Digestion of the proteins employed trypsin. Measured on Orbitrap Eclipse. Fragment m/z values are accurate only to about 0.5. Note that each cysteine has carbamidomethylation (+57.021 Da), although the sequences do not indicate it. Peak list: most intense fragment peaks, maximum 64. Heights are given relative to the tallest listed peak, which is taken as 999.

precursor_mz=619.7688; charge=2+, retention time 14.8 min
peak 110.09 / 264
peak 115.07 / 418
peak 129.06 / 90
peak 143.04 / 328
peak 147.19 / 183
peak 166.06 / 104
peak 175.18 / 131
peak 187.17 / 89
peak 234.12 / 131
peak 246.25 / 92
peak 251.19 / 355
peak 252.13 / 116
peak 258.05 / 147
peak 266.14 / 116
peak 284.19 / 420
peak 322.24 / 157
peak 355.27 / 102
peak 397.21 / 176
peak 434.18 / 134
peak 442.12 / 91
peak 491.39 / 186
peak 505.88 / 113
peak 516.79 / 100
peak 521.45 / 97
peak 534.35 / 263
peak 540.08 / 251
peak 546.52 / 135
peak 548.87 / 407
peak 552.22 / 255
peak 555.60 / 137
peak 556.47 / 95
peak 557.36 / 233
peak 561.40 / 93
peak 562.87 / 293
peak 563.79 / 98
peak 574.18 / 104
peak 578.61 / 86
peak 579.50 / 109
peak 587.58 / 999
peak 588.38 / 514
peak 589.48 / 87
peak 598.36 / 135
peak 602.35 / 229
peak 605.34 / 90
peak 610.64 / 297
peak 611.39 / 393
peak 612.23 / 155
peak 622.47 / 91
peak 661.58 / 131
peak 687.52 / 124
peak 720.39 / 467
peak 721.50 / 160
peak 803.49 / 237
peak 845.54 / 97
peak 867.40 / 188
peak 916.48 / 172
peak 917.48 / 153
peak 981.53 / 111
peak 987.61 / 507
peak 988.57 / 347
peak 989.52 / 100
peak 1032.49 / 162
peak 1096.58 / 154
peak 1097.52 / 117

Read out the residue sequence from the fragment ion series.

With a charge of 2+, the precursor at m/z 619.7688 amounts to 1237.523 Da as a neutral molecule.

The y series is read from the C-terminus and starts from water plus a proton (19.018):
y1 147.19: +128.17 = K/Q
y2 284.19: +137.00 = H
y3 397.21: +113.02 = L/I
y4 557.36: +160.15 = C(+57.02)
y5 720.39: +163.03 = Y
y6 867.40: +147.01 = tentatively F, or M(+15.99)
y7 981.53: +114.13 = N
y8 1096.58: +115.05 = D
Last y ion to MH+: 141.95 = tentatively A + A

In the b series, reading runs from the N-terminus and begins at a proton (1.007):
b2 143.04: +142.03 = tentatively A + A
b3 258.05: +115.01 = D

Sequence with mass gaps: (142.03 Da)DN(147.01 Da)YCLH(K/Q). Any L could be I.

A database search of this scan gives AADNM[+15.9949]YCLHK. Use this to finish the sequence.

142.03 = AA (calculated 142.074)
147.01 = M[+15.9949] (calculated 147.035)
Total: 1237.522 Da calculated, 1237.523 Da from the precursor.

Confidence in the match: secure, 99%
Peak labels: 110.09 [immonium H], 115.07 [a2], 129.06 [y1-18], 143.04 [b2], 147.19 [y1], 258.05 [b3], 266.14 [y2-18], 284.19 [y2], 355.27 [b4-17], 397.21 [y3], 434.18 [y6^2+], 491.39 [y7^2+], 548.87 [y8^2+], 557.36 [y4], 610.64 [p-18^2+], 720.39 [y5], 721.50 [y5 isotope], 867.40 [y6], 981.53 [y7], 1096.58 [y8], 1097.52 [y8 isotope]